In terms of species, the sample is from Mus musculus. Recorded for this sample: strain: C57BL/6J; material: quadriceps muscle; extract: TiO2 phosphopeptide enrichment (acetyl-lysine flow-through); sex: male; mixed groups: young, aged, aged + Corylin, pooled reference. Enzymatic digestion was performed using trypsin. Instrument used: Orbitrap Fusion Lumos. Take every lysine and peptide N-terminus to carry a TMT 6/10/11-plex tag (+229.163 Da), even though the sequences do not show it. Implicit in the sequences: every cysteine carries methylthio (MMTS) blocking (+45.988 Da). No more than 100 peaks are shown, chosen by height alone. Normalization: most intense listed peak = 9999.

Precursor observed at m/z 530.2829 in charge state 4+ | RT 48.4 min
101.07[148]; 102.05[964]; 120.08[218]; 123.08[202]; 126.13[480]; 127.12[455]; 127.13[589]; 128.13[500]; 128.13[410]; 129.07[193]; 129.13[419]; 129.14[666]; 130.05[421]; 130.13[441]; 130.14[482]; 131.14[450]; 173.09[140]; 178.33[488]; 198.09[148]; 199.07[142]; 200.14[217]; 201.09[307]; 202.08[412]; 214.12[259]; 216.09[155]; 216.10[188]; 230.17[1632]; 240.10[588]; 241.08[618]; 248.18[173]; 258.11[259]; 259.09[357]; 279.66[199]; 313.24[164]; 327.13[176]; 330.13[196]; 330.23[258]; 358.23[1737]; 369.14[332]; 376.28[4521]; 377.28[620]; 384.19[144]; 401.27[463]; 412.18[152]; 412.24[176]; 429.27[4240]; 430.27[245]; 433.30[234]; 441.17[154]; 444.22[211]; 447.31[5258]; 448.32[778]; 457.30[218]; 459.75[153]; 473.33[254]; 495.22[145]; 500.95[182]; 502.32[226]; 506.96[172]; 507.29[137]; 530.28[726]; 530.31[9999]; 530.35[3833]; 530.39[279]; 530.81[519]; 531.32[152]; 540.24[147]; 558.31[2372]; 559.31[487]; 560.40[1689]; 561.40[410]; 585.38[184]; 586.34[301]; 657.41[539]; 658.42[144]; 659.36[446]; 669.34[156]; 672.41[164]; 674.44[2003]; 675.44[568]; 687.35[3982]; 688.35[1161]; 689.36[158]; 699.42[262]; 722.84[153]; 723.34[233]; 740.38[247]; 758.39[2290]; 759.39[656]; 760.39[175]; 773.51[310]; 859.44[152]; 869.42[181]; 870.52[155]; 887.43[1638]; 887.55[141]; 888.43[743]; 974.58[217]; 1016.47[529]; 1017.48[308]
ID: QAEEAEEQSNVNLAK
Reliability: 99%
Alternatives: none found
PTMs: only the fixed ones; Elemental formula: C83[13C]8H150N22[15N]2O33; Error: +0.9 ppm; Intensity explained: 71%; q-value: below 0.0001
Peak identities:
101.07,immonium Q
102.05,immonium E
126.13,reporter
127.12,reporter
127.13,reporter
128.13,reporter
128.13,reporter
129.13,reporter
129.14,reporter
130.13,reporter
130.14,reporter
131.14,reporter
173.09,internal-AE-28
198.09,internal-QS-18
201.09,internal-AE
202.08,internal-SN
214.12,internal-NV
216.10,internal-QS
230.17,cleaved tag
240.10,internal-EQ-18
241.08,internal-EE-18
258.11,internal-EQ
259.09,internal-EE
330.13,internal-AEE
330.23,a(1)
358.23,b(1)
376.28,y(1)
377.28,y(1) isotope
401.27,a(2)
412.24,b(2)-17
429.27,b(2)
430.27,b(2) isotope
447.31,y(2)
448.32,y(2) isotope
530.28,precursor^4
558.31,b(3)
559.31,b(3) isotope
560.40,y(3)
561.40,y(3) isotope
657.41,y(4)-17
658.42,y(4)-17 isotope
659.36,a(4)
669.34,b(4)-18
674.44,y(4)
675.44,y(4) isotope
687.35,b(4)
688.35,b(4) isotope
689.36,b(4) 2nd isotope
740.38,b(5)-18
758.39,b(5)
759.39,b(5) isotope
760.39,b(5) 2nd isotope
773.51,y(5)
859.44,a(6)
869.42,b(6)-18
870.52,y(6)-17
887.43,b(6)
887.55,y(6)
888.43,b(6) isotope
974.58,y(7)
1016.47,b(7)
1017.48,b(7) isotope